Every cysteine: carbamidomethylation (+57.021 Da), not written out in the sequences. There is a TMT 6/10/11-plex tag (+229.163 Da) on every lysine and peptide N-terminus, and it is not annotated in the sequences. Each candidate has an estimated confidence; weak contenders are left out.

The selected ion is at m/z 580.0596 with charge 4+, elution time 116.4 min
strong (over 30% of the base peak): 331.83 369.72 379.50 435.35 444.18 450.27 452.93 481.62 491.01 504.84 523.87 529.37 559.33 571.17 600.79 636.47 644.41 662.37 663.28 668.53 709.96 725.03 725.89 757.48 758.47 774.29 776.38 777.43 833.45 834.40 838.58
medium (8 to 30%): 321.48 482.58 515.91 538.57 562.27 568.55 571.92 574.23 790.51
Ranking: {"GNQLQEFAAM(ox)LMPHQK": "98%"}
Chemical formula: C96[13C]8H167N25[15N]2O28S2; Precursor mass error: -1.4 ppm; Cleavages seen: 10 of 15; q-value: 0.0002; Source protein: COP9 signalosome complex subunit 4 (COPS4, Q9BT78); Taxon: Homo sapiens
Identified fragments: 725.03 -> b(11)^2+, 709.96 -> y(10)^2+, 668.53 -> b(10)^2+, 636.47 -> y(9)^2+, 774.29 -> y(11)^2+, 559.33 -> b(8)^2+ or y(12)^3+, 838.58 -> y(12)^2+, 600.79 -> y(8)^2+, 529.37 -> b(3), 790.51 -> b(12)^2+, 321.48 -> y(3)^2+

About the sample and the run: The material is from Homo sapiens. The sample: fraction: 2. Proteolysis: trypsin. Fragment spectra were generated by CID and measured on Orbitrap Fusion Lumos. Expect fragment mass errors of up to 0.5 m/z.